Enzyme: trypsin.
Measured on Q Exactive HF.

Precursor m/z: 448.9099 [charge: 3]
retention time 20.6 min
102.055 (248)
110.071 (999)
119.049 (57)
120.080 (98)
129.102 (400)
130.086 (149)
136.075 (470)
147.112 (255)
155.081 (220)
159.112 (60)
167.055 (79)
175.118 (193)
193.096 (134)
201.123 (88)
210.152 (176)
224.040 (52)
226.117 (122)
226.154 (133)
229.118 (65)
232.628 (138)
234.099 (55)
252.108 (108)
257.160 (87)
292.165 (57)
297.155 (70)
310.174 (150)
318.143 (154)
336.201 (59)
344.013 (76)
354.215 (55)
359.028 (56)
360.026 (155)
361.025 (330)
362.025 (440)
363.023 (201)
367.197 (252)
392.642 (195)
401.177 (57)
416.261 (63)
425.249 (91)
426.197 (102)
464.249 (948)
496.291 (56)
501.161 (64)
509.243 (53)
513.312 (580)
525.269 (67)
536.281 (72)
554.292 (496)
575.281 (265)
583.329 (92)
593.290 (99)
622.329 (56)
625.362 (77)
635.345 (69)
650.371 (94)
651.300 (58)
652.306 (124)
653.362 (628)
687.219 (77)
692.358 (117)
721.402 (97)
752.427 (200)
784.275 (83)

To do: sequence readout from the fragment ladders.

Precursor m/z = 448.9099, charge = 3+, neutral mass = 1343.708 Da.

From the C-terminus, the y series, with water plus one proton (19.018) as its origin:
y1 147.112: +128.094 = K
y2 310.174: +163.062 = Y
y3 367.197: +57.023 = G
y4 464.249: +97.052 = P
y5 593.290: +129.041 = E
y6 692.358: +99.068 = V
Remaining mass between the last y ion and MH+: 652.36 = a gap, not read here

We read the b series from the N-terminus, starting from a proton (1.007):
b2 226.154: +225.147 = possibly K + P
b3 354.215: +128.061 = Q
b4 425.249: +71.034 = A
b5 554.292: +129.043 = E
b6 653.362: +99.070 = V
b7 752.427: +99.065 = V

What the steps support is <gap 225.147>QAEVVEPGYK; they leave the rest open.

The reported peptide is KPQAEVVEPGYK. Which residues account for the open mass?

Gap 225.147 -> KP (225.148)
Total: 1343.709 Da calculated, 1343.708 Da from the precursor.

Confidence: 99%
Identified fragments: y4 464.249, b6 653.362, b5 554.292, immonium Y 136.075, y1-H2O 129.102, y5-H2O 575.281, y1 147.112, y3 367.197, immonium E 102.055, int. PG 155.081, b7 752.427, int. PGY 318.143, y2 310.174, y1-NH3 130.086, y4^2+ 232.628, b2 226.154, int. PQ 226.117, y6 692.358, int. PQAE 426.197, y5 593.290, b4 425.249, int. EV-CO 201.123, a6 625.362, b5-H2O 536.281, int. PQA 297.155, b6-H2O 635.345, int. PQAEV 525.269, int. EV 229.118, b3-H2O 336.201, y2-H2O 292.165, b3 354.215
Another precursor seems to contribute: GGHASVLAHPQLR, 3+, precursor 448.25. Ions: y1 175.118, b3 252.108, y3 416.261, b6 509.243, y4 513.312, b7 622.329, y5 650.371